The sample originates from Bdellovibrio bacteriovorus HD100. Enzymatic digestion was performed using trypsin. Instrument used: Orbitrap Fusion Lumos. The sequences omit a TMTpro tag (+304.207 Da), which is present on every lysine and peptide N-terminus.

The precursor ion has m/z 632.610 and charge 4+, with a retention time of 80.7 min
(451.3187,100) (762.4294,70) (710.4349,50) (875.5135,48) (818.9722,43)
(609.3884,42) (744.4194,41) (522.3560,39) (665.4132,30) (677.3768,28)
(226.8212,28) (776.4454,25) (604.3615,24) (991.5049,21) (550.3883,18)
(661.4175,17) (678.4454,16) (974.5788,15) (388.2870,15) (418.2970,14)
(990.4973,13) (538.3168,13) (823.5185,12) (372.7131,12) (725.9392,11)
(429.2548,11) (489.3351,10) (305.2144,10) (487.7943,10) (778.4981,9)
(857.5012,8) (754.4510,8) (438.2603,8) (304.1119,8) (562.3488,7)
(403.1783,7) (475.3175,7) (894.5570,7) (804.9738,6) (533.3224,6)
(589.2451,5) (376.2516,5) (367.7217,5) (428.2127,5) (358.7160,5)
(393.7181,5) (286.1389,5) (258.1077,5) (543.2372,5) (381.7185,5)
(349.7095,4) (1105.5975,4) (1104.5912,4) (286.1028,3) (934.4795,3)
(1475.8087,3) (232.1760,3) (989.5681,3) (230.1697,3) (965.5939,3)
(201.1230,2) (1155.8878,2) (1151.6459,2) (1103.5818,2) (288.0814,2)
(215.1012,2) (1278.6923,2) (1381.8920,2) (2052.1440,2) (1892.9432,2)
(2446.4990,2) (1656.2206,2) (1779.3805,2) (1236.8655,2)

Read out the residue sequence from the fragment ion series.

The precursor is at m/z 632.610, its charge is 4+, and its neutral mass is 2526.411 Da.

y ladder from the C-terminus, baseline water + proton = 19.018:
y1 451.3187: +432.3009 = K(+304.21)
y2 522.3560: +71.0373 = A
y3 609.3884: +87.0324 = S
y4 710.4349: +101.0465 = T
y5 823.5185: +113.0836 = L/I
y6 894.5570: +71.0385 = A
y7 965.5939: +71.0369 = A
y9 1151.6459: +186.0520 = a gap that fits A + D, or E + G (order open)
Delta mass, final y ion to intact peptide (MH+): 1375.77 = a gap that this step does not resolve

From the N-terminus, the b series, with one proton (1.007) as its origin:
b1 418.2970: +417.2897 = L/I with the terminal +304.21
b2 489.3351: +71.0381 = A
b3 604.3615: +115.0264 = D
b5 762.4294: +158.0679 = a gap that fits A + S, or G + T (order open)
b6 875.5135: +113.0841 = L/I
b7 974.5788: +99.0653 = V

Given the precursor mass, the b ion at 974.5788 and the y ion at 1151.6459 break bonds that are 402.20 apart: a gap that this step does not resolve

From these steps alone: LAD<158.0679>LV<402.20><186.0520>AALTSAK. L is written for L/I.

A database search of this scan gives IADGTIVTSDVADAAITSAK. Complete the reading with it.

Gap 158.0679 -> GT (158.069)
Gap 402.20 -> TSDV (402.175)
Gap 186.0520 -> AD (186.064)
Total: 2526.404 Da calculated, 2526.411 Da from the precursor.

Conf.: 0.99
Marked peaks:
ion	m/z
int. VT	201.1230
int. DV	215.1012
int. ADA	258.1077
int. TSD-18	286.1028
int. DVA	286.1389
int. TSD	304.1119
whole tag	305.2144
int. VTSD	403.1783
b1	418.2970
y1	451.3187
b2	489.3351
y2	522.3560
b3	604.3615
y3	609.3884
y4	710.4349
b5-18	744.4194
b5	762.4294
y5	823.5185
b6-18	857.5012
b6	875.5135
y6	894.5570
y7	965.5939
b7	974.5788
y9	1151.6459